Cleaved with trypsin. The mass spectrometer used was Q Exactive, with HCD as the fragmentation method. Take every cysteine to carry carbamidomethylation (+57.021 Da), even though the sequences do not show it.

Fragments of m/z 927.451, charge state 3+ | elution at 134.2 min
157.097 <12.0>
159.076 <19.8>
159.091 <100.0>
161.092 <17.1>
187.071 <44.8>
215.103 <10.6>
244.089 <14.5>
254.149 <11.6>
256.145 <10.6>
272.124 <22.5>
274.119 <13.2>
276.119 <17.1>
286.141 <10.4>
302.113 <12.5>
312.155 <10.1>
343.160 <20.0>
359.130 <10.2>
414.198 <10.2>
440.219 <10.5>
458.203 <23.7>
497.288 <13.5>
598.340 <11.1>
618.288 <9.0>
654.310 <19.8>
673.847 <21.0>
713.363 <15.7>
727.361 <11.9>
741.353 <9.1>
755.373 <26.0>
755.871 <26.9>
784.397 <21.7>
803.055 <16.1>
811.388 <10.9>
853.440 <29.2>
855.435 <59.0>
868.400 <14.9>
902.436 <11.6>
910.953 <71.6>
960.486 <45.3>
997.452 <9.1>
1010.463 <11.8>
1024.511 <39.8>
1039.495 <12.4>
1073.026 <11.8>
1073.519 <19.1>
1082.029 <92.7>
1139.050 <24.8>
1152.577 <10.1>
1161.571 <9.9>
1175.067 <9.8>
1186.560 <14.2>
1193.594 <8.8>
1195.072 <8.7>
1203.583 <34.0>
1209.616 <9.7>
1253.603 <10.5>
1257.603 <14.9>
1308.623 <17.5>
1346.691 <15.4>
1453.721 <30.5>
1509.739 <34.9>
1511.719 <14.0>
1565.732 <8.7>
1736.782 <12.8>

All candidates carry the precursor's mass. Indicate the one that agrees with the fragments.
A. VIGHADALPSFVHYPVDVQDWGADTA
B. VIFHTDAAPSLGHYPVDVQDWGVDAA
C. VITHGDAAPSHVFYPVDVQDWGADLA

VIFHTDAAPSLGHYPVDVQDWGVDAA, labeled B. b and y ion matches: 0 for A, 20 for B and 1 for C.

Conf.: 99%
Annotated peaks: 159.091 = W immonium, 1082.029 = b20++, 910.953 = b17++, 855.435 = b8+, 960.486 = b18++, 187.071 = internal-DA, 1024.511 = b19++, 1509.739 = b14+, 1203.583 = b22++, 853.440 = b16++, 755.871 = b14++ iso1, 755.373 = b14++, 458.203 = internal-DWGV, 272.124 = internal-GVD, 784.397 = b7+, 673.847 = b13++, 343.160 = internal-DVQ, 159.076 = internal-DA-CO, 654.310 = internal-PVDVQD, 1073.519 = b20-NH3++, 161.092 = y2+, 276.119 = y3+, 713.363 = b6+, 1346.691 = b13+, 497.288 = b4+, 274.119 = internal-DW-CO, 302.113 = internal-DW, 157.097 = internal-GV, 1073.026 = b20-H2O++, 598.340 = b5+, 215.103 = internal-VD, 286.141 = internal-VDA, 414.198 = y5-H2O+, 312.155 = internal-PVD, 1175.067 = b21++, 1209.616 = b12+, 618.288 = y6+, 1195.072 = b22-NH3++